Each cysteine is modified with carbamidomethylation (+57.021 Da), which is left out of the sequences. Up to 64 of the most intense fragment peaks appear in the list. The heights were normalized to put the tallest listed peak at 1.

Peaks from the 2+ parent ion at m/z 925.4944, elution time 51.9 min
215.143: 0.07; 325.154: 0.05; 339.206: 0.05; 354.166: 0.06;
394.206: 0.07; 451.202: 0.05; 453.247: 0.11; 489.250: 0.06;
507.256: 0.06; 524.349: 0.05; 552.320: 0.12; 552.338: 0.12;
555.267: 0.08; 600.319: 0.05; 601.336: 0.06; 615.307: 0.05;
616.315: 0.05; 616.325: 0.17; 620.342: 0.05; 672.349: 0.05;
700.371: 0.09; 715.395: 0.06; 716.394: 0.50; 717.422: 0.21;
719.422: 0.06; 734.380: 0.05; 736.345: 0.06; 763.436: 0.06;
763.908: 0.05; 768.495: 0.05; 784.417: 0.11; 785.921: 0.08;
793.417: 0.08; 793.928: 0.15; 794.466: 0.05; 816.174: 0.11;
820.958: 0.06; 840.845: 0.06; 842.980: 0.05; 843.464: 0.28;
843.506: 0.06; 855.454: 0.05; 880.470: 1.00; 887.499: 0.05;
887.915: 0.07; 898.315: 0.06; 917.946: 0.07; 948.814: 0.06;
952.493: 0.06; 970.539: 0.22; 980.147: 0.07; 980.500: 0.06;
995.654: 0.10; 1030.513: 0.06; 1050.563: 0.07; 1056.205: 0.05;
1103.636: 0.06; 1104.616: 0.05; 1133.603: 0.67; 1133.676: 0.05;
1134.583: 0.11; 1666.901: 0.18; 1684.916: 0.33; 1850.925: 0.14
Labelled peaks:
339.21 int PLQ
354.17 b3-H2O
453.25 int PLQN
489.25 y4-H2O
507.26 y4
552.32 int PLQNV
620.34 y5
672.35 b6
700.37 y6-NH3
784.42 b14-H2O++
793.42 b14++
880.47 y7
952.49 b9-H2O
970.54 b9
1050.56 y9
1133.60 b10
1666.90 b15-H2O
1684.92 b15
Candidate: EIEKATQGIYPLQNVF
How sure: almost certain, 99%
Competing matches: none
Molecular formula: C85H132N20O26
Calculated monoisotopic mass: 1848.9622 Da
Cleavage: one end was not made by the enzyme
Stretches of unproven order: E1-T6, G8-I9, Q13-N14

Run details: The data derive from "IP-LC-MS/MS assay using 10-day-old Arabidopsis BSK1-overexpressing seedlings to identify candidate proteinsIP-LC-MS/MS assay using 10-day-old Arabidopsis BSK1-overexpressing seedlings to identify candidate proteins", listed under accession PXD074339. The sample was prepared from Arabidopsis thaliana. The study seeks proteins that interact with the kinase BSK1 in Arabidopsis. Digestion of the proteins employed trypsin. Peptides were fragmented with CID and the spectra were recorded on timsTOF Pro.